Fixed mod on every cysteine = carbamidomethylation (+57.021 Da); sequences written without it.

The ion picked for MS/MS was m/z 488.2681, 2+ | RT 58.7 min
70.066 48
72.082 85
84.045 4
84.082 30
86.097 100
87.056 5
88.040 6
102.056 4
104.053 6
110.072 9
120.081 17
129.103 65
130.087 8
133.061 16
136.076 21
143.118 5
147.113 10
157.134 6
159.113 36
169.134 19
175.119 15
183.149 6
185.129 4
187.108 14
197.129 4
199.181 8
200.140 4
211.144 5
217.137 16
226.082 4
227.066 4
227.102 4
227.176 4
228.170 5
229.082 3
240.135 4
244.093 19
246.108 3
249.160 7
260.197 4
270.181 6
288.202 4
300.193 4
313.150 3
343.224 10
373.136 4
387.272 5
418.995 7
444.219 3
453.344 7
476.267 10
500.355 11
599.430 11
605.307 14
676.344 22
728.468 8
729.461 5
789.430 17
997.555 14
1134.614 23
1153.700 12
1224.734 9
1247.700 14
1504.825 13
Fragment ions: 86.097 immonium L/I | 72.082 immonium V | 159.113 a2 | 676.344 y6 | 789.430 y7 | 175.119 y1 | 605.307 y5 | 187.108 b2 | 476.267 y4 | 104.053 immonium M | 84.045 immonium E-H2O | 300.193 b3 | 102.056 immonium E
ID: SVLAELMGR, secure
Modifications: none
Formula: C41H74N12O13S
Error: -0.3 ppm
Intensity explained: 38%
Bonds covered: 5 of 8
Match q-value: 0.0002
Precursor neutral mass: 974.522 Da
Residues whose order the peaks leave open: S1-V2, L6-G8

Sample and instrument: The sample was obtained from Candida albicans. Experimental condition: strain: T0; genotype: wild type; material: cells; medium: YPD; time: exponential phase (OD 1.0-1.5). Protein cleavage by trypsin. Instrument: Q Exactive.